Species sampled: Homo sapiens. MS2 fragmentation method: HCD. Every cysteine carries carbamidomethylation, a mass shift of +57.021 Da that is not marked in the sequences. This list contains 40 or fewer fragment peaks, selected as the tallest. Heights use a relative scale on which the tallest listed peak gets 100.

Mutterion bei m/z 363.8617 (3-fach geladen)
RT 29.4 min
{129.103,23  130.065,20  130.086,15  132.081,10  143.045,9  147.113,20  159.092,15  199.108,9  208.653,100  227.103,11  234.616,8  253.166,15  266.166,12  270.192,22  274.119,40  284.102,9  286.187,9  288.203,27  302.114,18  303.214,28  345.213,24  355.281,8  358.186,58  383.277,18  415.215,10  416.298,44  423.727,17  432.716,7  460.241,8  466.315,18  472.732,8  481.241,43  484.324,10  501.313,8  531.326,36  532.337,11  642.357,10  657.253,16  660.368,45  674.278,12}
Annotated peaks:
147.113: y1
303.214: y2
416.298: y3
208.653: y3++
531.326: y4
266.166: y4++
660.368: y5
423.727: y6++
481.241: y7++
674.278: b5
129.103: y1-H2O
130.086: y1-NH3
286.187: y2-NH3
642.357: y5-H2O
415.215: y6-NH3++
472.732: y7-NH3++
227.103: b2-NH3
657.253: b5-NH3
358.186: p-NH3+++
270.192: internal IR
274.119: internal DW-CO
302.114: internal DW
159.092: immonium W
Putative peptide: KDWEDIRK
Reliability: confident, 99%
Elemental formula: C48H76N14O15
Mass error: +1.7 ppm
Matched intensity: 74%
Backbone bonds with an ion: 7 of 7
Source protein: Cyclin-dependent kinase 19 (CDK19, Q9BWU1)
Protein's organism: Homo sapiens